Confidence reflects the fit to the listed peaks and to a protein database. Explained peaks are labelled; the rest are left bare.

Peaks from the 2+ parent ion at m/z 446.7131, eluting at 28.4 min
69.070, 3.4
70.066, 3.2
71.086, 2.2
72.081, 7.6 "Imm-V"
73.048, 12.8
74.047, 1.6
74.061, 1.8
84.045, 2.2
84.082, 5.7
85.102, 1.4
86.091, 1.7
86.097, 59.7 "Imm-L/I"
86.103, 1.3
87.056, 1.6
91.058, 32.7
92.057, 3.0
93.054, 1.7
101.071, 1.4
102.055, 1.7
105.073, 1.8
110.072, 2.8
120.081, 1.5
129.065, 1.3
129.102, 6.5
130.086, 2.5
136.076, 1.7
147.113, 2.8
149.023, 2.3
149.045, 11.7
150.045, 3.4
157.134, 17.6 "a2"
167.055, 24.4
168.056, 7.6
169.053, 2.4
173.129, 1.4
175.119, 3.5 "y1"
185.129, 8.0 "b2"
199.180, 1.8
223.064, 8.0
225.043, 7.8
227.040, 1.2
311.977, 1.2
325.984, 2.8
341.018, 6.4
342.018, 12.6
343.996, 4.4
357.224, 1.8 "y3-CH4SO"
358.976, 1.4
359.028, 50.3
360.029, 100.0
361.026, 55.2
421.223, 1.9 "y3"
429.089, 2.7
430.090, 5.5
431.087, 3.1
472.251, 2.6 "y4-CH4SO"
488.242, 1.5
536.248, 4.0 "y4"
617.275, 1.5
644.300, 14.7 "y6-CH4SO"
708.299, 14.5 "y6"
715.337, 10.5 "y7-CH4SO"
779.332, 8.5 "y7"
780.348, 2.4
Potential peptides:
  IAGDDM[+15.9949]VR, confident
PTMs: oxidation on M6
Calculated mass: 891.4120 Da
Share of listed intensity explained: 27%
Bonds covered: 5 of 7
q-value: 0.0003
Neutral mass: 891.412 Da
Residues whose order the peaks leave open: G3-D4, M6-V7

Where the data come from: Sample: Segatella baroniae B14. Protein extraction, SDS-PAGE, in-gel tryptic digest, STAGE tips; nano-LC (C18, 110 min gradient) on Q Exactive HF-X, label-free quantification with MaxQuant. Recorded for this sample: strain: B14; material: cells; medium: M2-B. For digestion, trypsin was used. Fragmentation by HCD.